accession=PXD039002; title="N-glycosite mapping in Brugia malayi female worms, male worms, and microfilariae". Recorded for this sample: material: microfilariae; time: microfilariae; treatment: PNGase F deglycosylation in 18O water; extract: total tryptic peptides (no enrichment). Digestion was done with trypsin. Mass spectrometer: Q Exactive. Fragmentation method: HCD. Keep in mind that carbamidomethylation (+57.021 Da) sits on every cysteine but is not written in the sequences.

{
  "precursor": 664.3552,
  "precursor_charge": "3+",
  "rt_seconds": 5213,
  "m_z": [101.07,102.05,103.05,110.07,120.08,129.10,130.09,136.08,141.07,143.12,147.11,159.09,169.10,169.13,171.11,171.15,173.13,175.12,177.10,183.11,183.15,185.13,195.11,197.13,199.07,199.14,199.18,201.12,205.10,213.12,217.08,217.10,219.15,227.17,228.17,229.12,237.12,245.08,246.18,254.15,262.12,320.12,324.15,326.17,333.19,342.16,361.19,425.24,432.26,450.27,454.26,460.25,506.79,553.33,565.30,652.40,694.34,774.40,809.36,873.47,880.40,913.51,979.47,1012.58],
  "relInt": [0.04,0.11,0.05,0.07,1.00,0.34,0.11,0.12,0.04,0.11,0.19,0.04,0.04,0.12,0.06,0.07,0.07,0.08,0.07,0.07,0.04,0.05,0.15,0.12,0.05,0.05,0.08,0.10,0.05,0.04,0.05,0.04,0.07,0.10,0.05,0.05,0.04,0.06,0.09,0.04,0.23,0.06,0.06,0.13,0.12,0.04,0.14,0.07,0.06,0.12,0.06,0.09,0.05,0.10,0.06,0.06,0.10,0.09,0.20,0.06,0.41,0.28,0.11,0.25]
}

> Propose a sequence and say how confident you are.
GGFVVKPVEVVADEDGFVK
Confidence: very high

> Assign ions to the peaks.
mz,ion
102.05,immonium E
120.08,immonium F
129.10,y1-H2O
130.09,y1-NH3
143.12,int VA-CO
147.11,y1
171.11,int VA
171.15,int VV-CO
177.10,int GF-CO
197.13,y3++
199.14,int VV
201.12,int VE-CO
205.10,int GF
217.08,int DE-CO
228.17,y2-H2O
229.12,int VE
245.08,int DE
246.18,y2
262.12,b3
320.12,int DGF
326.17,int PVE
333.19,a4
361.19,b4
425.24,int PVEV
432.26,y4-H2O
450.27,y4
454.26,int KPVE
460.25,b5
506.79,b10++
565.30,y5
694.34,y6
809.36,y7
880.40,y8
913.51,b9
979.47,y9
1012.58,b10

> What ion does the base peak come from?
Identity of m/z 120.08: immonium F - the immonium ion of phenylalanine.